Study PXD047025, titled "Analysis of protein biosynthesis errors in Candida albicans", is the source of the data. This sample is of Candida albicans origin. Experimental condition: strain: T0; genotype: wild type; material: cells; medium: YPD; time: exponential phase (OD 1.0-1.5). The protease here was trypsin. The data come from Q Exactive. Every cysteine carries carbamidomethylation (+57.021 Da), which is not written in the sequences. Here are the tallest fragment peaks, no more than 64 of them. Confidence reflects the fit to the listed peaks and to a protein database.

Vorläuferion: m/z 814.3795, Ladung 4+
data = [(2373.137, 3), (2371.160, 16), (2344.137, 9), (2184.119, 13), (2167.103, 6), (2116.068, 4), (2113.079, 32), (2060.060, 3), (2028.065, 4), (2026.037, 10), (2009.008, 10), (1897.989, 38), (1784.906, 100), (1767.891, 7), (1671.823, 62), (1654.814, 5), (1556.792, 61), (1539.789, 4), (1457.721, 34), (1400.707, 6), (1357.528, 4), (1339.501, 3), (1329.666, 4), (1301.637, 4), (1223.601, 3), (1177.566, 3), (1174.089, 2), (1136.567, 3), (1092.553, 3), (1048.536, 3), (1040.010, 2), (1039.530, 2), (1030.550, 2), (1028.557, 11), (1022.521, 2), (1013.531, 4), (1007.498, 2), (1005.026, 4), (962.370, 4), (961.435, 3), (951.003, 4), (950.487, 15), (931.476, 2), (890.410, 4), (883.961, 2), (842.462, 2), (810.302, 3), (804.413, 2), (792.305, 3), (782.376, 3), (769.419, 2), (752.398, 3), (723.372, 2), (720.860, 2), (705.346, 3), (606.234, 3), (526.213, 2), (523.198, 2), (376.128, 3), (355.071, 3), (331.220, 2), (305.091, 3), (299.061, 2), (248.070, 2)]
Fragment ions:
331.220 → y2 +RR
1329.666 → y11
1400.707 → y12 +A
1457.721 → y13 +G
1556.792 → y14 +V
1671.823 → y15 +D
1784.906 → y16 +L
1897.989 → y17 +I
2026.037 → y18 +Q
1013.531 → y18^2+
2113.079 → y19 +S
2184.119 → y20 +A
1092.553 → y20^2+
2344.137 → y21 +C
248.070 → b2 +SC
305.091 → b3 +G
376.128 → b4 +A
523.198 → b5 +F
810.302 → b8 +TGE
1357.528 → b13
723.372 → y6-H2O
1039.530 → y9-NH3
720.860 → y13-NH3^2+
1767.891 → y16-NH3
2009.008 → y18-NH3
1048.536 → y19-NH3^2+
2167.103 → y20-NH3
606.234 → b6-H2O
792.305 → b8-H2O
1339.501 → b13-H2O
Peptide: SCGAFTGETCASQILDVGASWTLTGHSERR (confident)
Modifications: only the fixed ones; Monoisotopic mass: 3253.4881 Da; Mass error: +0.3 ppm; Share of listed intensity explained: 77%; Bonds covered: 17 of 29; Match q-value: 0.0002; From protein: Triosephosphate isomerase (TPI1, Q9P940)